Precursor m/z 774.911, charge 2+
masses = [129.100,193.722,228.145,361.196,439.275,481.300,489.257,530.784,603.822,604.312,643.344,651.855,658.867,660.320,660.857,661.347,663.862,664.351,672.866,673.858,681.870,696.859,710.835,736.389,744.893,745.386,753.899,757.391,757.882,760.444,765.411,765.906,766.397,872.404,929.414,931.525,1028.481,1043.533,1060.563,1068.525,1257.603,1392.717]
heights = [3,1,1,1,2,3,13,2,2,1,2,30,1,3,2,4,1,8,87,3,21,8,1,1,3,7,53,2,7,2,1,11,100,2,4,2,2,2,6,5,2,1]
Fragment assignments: 228.145 [b2], 361.196 [y2], 481.300 [b4], 489.257 [y3], 530.784 [b11^2], 604.312 [y11-NH3^2], 661.347 [y12^2], 663.862 [b13-H2O^2], 664.351 [b13-NH3^2], 672.866 [b13^2], 696.859 [y13^2], 765.906 [prec-H2O^2], 766.397 [prec-NH3^2], 931.525 [b10], 1043.533 [b11-NH3], 1060.563 [b11], 1068.525 [y10], 1392.717 [y13]
Best candidate: RAPRPAPGGAEQRW
Certainty: firm
Modified residues: none
Elemental formula: C67H105N25O18
Theoretical neutral mass: 1547.8069 Da
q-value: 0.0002
Protein's organism: Homo sapiens

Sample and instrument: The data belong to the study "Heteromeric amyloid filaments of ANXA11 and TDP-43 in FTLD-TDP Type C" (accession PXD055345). Sample source (organism): Homo sapiens. The sample: material: prefrontal cortex, sarkosyl-insoluble filament extract; clinical group: FTLD-TDP type C; extract: sarkosyl-insoluble, chymotrypsin digest; fraction: 3. The proteins had been digested by chymotrypsin. MS instrument: Q Exactive Plus | fragmentation: HCD.